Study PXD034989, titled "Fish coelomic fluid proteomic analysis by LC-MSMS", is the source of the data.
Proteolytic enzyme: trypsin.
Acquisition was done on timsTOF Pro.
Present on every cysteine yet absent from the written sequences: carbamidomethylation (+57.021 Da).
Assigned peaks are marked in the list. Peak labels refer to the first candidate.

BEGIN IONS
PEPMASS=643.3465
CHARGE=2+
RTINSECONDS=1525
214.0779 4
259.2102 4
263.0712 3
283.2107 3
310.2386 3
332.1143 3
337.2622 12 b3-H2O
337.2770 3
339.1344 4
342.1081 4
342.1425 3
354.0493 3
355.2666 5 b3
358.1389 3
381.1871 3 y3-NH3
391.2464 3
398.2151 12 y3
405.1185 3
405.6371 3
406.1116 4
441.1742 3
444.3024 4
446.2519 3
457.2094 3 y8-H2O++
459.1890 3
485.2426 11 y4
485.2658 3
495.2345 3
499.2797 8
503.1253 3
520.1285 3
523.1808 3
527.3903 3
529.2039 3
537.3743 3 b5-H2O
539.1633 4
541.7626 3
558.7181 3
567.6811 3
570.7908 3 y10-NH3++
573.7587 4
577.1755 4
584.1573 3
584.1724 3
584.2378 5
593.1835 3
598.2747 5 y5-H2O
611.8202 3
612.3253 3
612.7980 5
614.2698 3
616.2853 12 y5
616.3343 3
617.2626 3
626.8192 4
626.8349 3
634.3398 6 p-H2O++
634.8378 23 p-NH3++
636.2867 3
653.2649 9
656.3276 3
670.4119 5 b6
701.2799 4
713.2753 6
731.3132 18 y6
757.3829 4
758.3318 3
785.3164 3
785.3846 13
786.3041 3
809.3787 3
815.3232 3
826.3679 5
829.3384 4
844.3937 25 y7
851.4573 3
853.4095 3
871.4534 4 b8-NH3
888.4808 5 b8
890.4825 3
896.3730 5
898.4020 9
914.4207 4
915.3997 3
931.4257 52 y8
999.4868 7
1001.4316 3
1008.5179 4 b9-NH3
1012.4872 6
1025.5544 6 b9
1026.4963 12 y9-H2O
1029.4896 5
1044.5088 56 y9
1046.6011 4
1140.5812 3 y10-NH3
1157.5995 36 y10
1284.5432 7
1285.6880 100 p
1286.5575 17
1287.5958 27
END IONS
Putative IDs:
  KLLSLDMSHNK (99%)
Chemical formula: C55H96N16O17S
Calculated mass: 1284.6860 Da
Share of listed intensity explained: 56%
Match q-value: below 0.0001
From protein: Lumican (lum, A0A8C9YRR8)
Protein positions: 189-199
Residues whose order the peaks leave open: N10-K11